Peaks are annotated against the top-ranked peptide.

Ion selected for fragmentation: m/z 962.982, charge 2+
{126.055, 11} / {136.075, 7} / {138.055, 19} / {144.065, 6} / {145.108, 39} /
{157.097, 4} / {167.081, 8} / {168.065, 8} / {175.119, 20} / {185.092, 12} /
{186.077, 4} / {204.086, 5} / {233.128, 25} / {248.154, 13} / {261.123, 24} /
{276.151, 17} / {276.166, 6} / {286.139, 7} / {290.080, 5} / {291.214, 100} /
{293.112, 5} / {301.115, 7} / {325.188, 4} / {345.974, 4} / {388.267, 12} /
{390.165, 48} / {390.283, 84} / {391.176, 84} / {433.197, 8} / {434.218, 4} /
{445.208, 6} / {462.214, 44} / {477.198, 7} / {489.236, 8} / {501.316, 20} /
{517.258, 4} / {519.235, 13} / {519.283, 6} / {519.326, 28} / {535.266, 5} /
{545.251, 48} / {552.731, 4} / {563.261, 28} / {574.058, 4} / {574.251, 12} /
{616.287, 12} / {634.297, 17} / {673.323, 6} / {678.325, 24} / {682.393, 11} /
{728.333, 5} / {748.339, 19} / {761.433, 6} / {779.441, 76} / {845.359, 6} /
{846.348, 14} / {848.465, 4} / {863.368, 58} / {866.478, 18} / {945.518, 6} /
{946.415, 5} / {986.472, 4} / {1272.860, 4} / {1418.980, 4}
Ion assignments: y1 = 291.21 | y2 = 390.28 | b2 = 391.18 | y5 = 779.44 | b7 = 863.37 | PYE internal = 390.17 | b4-H2O = 545.25 | b3 = 462.21 | cleaved tag = 145.11 | b4 = 563.26 | y3 = 519.33 | PY-CO internal = 233.13 | PY internal = 261.12 | y3-H2O = 501.32 | b6 = 748.34 | y6 = 866.48 | b1 = 276.15 | b5 = 634.30 | b7-NH3 = 846.35 | a1 = 248.15 | b5-H2O = 616.29 | PSPYE internal = 574.25 | PS internal = 185.09 | y4 = 682.39 | PYEV internal = 489.24 | PS-H2O internal = 167.08 | imm. Y = 136.08 | AND internal = 301.12 | SPYE internal = 477.20 | y5-H2O = 761.43 | PSPYEV internal = 673.32 | b7-H2O = 845.36 | PSPY internal = 445.21 | y7-H2O = 945.52 | a4 = 535.27 | YE internal = 293.11 | a3 = 434.22 | y6-H2O = 848.47 | PS-CO internal = 157.10
Likeliest peptide: (+144.10)-MDATANDVPSPYEVK(+144.10)
How sure: confident
Modified residues: an iTRAQ 4-plex tag on the N-terminus and an iTRAQ 4-plex tag on K15
Formula: C78[13C]6H133N19[15N]2O28S
Calculated mass: 1923.9492 Da
Backbone bonds with an ion: 13 of 14
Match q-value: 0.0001
Protein: Protein disulfide-isomerase A3 (Pdia3, P27773)
Location: 434-448
Protein's organism: Mus musculus

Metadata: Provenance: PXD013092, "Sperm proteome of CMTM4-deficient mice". The origin of the sample is Mus musculus. The sample: material: sperm; itraq mix: Cmtm4 knockout and wild type. Proteolysis: trypsin. Tandem mass spectra were obtained on Q Exactive.